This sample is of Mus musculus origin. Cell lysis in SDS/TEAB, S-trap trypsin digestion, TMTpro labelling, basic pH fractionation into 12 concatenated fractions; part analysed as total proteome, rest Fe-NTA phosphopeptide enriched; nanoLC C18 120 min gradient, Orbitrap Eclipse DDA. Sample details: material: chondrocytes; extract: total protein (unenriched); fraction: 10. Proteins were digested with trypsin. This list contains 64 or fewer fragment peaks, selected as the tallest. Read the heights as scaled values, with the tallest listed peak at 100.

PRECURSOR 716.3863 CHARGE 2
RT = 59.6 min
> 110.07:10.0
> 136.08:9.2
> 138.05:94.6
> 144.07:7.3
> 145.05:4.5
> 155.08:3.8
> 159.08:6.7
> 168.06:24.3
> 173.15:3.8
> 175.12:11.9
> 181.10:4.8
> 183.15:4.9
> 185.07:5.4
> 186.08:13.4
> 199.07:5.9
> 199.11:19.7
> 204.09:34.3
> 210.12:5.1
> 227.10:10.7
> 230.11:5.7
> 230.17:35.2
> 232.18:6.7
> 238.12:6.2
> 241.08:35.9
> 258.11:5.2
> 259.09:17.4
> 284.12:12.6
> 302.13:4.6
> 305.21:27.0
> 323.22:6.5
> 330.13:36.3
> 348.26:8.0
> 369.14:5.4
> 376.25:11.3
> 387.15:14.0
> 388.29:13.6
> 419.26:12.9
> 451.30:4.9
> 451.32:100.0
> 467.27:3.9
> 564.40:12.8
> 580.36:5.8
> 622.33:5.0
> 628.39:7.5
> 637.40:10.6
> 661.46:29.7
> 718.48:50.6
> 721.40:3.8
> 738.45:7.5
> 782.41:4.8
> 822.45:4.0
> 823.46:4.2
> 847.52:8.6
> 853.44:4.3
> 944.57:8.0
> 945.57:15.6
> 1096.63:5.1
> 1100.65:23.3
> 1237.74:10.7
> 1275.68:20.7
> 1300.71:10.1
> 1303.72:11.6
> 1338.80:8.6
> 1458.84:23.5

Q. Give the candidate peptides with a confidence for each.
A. (ac)-SEAGTPEGPIK(tmtpro)
Confidence: 0.99
Also possible: -

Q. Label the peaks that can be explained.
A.
m/z 230.11: int. AGT
m/z 241.08: b2-H2O
m/z 258.11: int. EAG
m/z 259.09: b2
m/z 284.12: int. PEG
m/z 302.13: a3
m/z 305.21: tag ion
m/z 330.13: b3
m/z 369.14: b4-H2O
m/z 387.15: b4
m/z 451.32: y1
m/z 564.40: y2
m/z 661.46: y3
m/z 718.48: y4
m/z 847.52: y5
m/z 944.57: y6

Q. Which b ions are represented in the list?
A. b2, b3 and b4.

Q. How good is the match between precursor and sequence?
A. Using the theoretical m/z of 716.3862, one obtains an error of +0.2 ppm.

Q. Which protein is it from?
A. Musculoskeletal embryonic nuclear protein 1 (Mustn1, Q99JI1), residues 2 to 12.

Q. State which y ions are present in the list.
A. y1, y2, y3, y4, y5 and y6.